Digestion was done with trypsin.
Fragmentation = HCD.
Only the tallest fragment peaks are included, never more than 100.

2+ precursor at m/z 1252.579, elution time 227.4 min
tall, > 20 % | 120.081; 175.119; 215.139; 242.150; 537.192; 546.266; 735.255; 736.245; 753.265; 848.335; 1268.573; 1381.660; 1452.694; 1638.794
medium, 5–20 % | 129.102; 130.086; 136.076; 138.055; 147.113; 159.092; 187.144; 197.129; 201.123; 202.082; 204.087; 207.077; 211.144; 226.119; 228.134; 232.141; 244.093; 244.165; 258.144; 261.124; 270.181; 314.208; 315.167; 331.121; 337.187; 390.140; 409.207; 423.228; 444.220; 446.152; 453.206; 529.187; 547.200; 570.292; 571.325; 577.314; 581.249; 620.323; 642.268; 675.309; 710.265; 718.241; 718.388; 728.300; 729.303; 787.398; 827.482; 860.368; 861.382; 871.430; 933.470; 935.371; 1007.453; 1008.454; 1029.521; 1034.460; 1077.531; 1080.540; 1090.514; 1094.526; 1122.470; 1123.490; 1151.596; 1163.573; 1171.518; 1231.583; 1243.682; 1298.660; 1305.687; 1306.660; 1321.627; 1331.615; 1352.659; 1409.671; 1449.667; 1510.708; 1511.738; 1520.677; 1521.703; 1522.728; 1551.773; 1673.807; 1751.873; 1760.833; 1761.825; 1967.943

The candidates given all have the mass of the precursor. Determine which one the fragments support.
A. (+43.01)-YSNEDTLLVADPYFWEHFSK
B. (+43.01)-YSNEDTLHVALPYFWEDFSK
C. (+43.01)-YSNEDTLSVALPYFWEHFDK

It is C, (+43.01)-YSNEDTLSVALPYFWEHFDK. The b and y ions that match come to 7 for A, 8 for B and 18 for C.

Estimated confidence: very likely, 90%
Ions assigned: 120.081 -> immonium F, 129.102 -> y1-H2O, 130.086 -> y1-NH3, 136.076 -> immonium Y, 147.113 -> y1, 159.092 -> immonium W, 187.144 -> int TL-CO, 197.129 -> int TL-H2O, 201.123 -> int LS, 202.082 -> int SN, 207.077 -> b1, 211.144 -> int LP, 215.139 -> int TL, 244.093 -> int NE, 258.144 -> int SVA, 261.124 -> int PY, 390.140 -> b3-H2O, 409.207 -> y3, 446.152 -> int SNED, 537.192 -> b4, 546.266 -> y4, 675.309 -> y5, 735.255 -> b6-H2O, 736.245 -> b6-NH3, 753.265 -> b6, 848.335 -> b7-H2O, 860.368 -> int PYFWEH, 861.382 -> y6, 935.371 -> b8-H2O, 1008.454 -> y7, 1123.490 -> b10, 1171.518 -> y8, 1268.573 -> y9, 1381.660 -> y10, 1452.694 -> y11, 1551.773 -> y12, 1638.794 -> y13, 1751.873 -> y14, 1967.943 -> y16